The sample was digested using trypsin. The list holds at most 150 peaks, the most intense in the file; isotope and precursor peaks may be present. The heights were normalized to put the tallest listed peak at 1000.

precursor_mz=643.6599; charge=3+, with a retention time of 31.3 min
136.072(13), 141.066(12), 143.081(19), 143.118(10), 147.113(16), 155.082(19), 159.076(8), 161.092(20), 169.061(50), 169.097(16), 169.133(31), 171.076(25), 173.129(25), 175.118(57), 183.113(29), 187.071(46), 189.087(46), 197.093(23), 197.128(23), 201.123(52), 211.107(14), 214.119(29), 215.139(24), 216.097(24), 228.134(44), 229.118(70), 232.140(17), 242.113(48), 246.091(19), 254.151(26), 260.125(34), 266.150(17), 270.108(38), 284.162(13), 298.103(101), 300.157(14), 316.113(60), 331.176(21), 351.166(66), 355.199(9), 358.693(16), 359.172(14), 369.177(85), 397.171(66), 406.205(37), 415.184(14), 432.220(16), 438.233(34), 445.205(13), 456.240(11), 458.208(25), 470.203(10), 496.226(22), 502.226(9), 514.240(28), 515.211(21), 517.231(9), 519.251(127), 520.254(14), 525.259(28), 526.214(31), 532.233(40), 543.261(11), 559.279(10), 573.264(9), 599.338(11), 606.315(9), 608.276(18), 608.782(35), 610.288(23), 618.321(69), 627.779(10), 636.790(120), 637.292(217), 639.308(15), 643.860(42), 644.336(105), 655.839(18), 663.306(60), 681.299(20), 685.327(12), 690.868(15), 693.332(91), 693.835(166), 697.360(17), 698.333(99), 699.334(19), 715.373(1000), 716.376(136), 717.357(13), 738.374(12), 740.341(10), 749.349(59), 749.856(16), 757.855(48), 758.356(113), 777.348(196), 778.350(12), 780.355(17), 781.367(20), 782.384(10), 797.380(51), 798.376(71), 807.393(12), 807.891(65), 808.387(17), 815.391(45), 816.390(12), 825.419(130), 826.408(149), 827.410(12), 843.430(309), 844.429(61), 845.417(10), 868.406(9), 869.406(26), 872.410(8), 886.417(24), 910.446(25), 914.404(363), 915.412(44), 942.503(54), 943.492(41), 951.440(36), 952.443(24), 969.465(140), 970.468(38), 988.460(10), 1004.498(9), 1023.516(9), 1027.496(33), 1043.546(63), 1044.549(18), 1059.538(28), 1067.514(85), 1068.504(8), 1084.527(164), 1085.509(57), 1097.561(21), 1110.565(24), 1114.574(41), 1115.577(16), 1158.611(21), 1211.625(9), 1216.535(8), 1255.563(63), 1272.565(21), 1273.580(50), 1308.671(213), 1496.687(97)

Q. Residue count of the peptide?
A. Peptide length = 19 residues.

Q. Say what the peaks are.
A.
175.118 y1+ +R
432.220 y3+ +QE
519.251 y4+ +S
618.321 y5+ +V
715.373 y6+ +P
843.430 y7+ +Q
942.503 y8+ +V
1043.546 y9+ +T
1114.574 y10+ +A
189.087 b2+ +TS
260.125 b3+ +A
445.205 b5+ +AN
532.233 b6+ +S
815.391 b9+ +PSV
886.417 b10+ +A
502.226 y4-NH3+
697.360 y6-H2O+
698.333 y6-NH3+
825.419 y7-H2O+
826.408 y7-NH3+
1097.561 y10-NH3+
690.868 y13-NH3++
171.076 b2-H2O+
242.113 b3-H2O+
515.211 b6-NH3+
797.380 b9-H2O+
798.376 b9-NH3+
868.406 b10-H2O+
869.406 b10-NH3+
969.465 b11-H2O+
161.092 a2+
141.066 int(SA-H2O)
143.081 int(AA)
159.076 int(SA)
169.133 int(PV-CO)
173.129 int(TV-CO)
183.113 int(TV-H2O)
197.128 int(PV)
201.123 int(TV)
216.097 int(SQ)
228.134 int(VQ)
266.150 int(PSV-H2O)
284.162 int(PSV)
355.199 int(PSVA)
520.254 y4+ M+1
699.334 y6-NH3+ M+1
716.376 y6+ M+1
816.390 b9+ M+1
827.410 y7-NH3+ M+1
844.429 y7+ M+1
970.468 b11-H2O+ M+1
1044.549 y9+ M+1
1115.577 y10+ M+1

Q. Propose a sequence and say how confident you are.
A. TSAANSPSVATVQPVSQER
How sure: 99%
Another precursor seems to contribute: EGEVEIGMGIHNEQGSSR/3 at m/z 643.63, with b2+ 187.071, b3+ 316.113, y4+ 406.205, b4+ 415.184, y6+ 663.306, y7+ 777.348, y8+ 914.404, y9+ 1027.496, y12+ 1272.565